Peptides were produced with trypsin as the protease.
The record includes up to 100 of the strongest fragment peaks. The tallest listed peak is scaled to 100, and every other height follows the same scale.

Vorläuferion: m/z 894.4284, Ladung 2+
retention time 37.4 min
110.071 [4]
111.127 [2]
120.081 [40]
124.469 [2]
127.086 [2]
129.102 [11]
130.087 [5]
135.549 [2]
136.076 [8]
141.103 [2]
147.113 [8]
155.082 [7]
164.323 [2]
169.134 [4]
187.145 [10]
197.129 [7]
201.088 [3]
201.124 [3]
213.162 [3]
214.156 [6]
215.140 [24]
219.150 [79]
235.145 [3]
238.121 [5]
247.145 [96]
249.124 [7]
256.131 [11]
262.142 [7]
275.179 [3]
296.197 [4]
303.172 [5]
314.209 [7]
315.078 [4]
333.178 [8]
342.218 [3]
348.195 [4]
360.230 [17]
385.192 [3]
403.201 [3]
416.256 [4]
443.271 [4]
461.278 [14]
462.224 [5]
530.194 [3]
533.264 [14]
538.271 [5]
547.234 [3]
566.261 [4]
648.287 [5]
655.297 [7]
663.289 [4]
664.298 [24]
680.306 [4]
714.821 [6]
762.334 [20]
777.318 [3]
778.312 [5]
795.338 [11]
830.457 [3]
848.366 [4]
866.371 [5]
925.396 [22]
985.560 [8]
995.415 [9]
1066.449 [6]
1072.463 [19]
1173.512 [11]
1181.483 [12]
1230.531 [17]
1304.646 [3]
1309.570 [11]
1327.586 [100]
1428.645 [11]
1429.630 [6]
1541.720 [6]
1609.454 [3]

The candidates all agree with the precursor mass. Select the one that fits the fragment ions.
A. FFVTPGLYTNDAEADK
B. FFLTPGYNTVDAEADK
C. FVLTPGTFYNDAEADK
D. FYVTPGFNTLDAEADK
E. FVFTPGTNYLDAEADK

C; FVLTPGTFYNDAEADK. b and y ions matched to peaks: 7 for A, 6 for B, 19 for C, 6 for D and 8 for E.

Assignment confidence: 0.99
Fragment ions:
y1 +K 147.113
y2 +D 262.142
y3 +A 333.178
y4 +E 462.224
y5 +A 533.264
y6 +D 648.287
y7 +N 762.334
y8 +Y 925.396
y9 +F 1072.463
y10 +T 1173.512
y11 +G 1230.531
y12 +P 1327.586
y12++ 664.298
y13 +T 1428.645
y13++ 714.821
y14 +L 1541.720
b2 +FV 247.145
b3 +L 360.230
b4 +T 461.278
y1-H2O 129.102
y1-NH3 130.087
y12-H2O 1309.570
y12-H2O++ 655.297
b3-H2O 342.218
b4-H2O 443.271
a2 219.150
int PG-CO 127.086
int PG 155.082
int LT-CO 187.145
int LT-H2O 197.129
int AE 201.088
int VL 213.162
int LT 215.140
int TPG-H2O 238.121
int TF 249.124
int TPG 256.131
int VLT-H2O 296.197
int VLT 314.209
int PGTF 403.201
int PGTFY 566.261
int PGTFYN 680.306
imm. F 120.081
imm. Y 136.076